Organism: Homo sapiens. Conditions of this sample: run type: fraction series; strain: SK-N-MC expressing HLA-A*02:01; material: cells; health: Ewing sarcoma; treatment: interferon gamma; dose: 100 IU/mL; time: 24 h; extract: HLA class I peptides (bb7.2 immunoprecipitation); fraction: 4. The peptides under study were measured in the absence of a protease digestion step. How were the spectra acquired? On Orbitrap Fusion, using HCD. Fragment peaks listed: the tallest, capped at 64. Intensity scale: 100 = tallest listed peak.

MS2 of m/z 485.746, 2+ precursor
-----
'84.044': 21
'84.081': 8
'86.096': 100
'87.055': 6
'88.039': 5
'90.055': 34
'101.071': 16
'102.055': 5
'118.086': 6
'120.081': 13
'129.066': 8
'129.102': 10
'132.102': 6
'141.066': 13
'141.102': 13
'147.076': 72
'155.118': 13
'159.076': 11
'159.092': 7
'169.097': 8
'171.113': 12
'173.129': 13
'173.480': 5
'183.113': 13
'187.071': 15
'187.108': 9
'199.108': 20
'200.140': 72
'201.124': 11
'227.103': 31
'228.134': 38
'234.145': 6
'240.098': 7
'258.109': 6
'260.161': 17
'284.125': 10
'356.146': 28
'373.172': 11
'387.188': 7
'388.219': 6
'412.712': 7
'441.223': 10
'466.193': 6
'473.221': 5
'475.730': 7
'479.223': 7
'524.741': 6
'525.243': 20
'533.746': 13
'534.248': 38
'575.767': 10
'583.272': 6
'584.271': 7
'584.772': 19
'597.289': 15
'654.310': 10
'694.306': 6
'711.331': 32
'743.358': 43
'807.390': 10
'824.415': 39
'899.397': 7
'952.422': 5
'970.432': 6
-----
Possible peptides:
1. NLPEEQLGA 0.99
Molecular formula: C41H67N11O16 | Monoisotopic mass: 969.4767 Da | Protein match: COMM domain-containing protein 5 (COMMD5, Q9GZQ3) | Taxon: Homo sapiens | Measured neutral mass: 969.477 Da
Peaks accounted for: 90.055 y1 +A, 147.076 y2 +G, 260.161 y3 +L, 388.219 y4 +Q, 743.358 y7 +PEE, 228.134 b2 +NL, 583.272 b5 +PEE, 711.331 b6 +Q, 824.415 b7 +L, 129.066 y2-H2O, 694.306 b6-NH3, 807.390 b7-NH3, 87.055 a1, 200.140 a2, 171.113 internal LG, 199.108 internal PE-CO, 227.103 internal PE, 240.098 internal EQ-H2O, 258.109 internal EQ, 356.146 internal PEE, 597.289 internal PEEQL, 654.310 internal PEEQLG, 84.044 E-H2O immonium, 86.096 L/I immonium, 101.071 Q immonium, 102.055 E immonium